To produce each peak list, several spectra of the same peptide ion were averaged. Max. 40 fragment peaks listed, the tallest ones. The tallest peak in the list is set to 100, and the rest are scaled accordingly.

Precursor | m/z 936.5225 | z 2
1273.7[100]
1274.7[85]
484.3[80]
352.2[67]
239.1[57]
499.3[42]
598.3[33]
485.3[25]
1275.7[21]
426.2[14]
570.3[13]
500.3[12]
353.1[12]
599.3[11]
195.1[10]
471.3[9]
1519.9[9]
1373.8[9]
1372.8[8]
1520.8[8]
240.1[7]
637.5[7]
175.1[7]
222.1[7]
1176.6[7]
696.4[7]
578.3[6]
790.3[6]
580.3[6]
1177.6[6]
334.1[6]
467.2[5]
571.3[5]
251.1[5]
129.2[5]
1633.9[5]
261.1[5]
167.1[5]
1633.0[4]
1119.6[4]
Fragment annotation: 175.1 y1 | 484.3 y4 | 599.3 y5 | 696.4 y6 | 1274.7 y12 | 1373.8 y13 | 1633.9 y15 | 239.1 b2 | 352.2 b3 | 499.3 b4 | 598.3 b5 | 1176.6 b11 | 1273.7 b12 | 637.5 b12(2+) | 467.2 y4-17 | 222.1 b2-17 | 334.1 b3-18 | 580.3 b5-18 | 471.3 a4 | 570.3 a5 | 353.1 b3 13C | 485.3 y4 13C | 500.3 b4 13C | 1275.7 y12 13C
Interpretation: THLFVPGPVN(deam)IPDPVIR
Confidence: firm
Mods: deamidation on N10 | Calculated mass: 1871.0305 Da | Share of listed intensity explained: 85%

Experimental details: The material is from Zea mays. Peptide fragmentation: HCD. Fragments were measured at unit resolution, so match them within 0.5 m/z.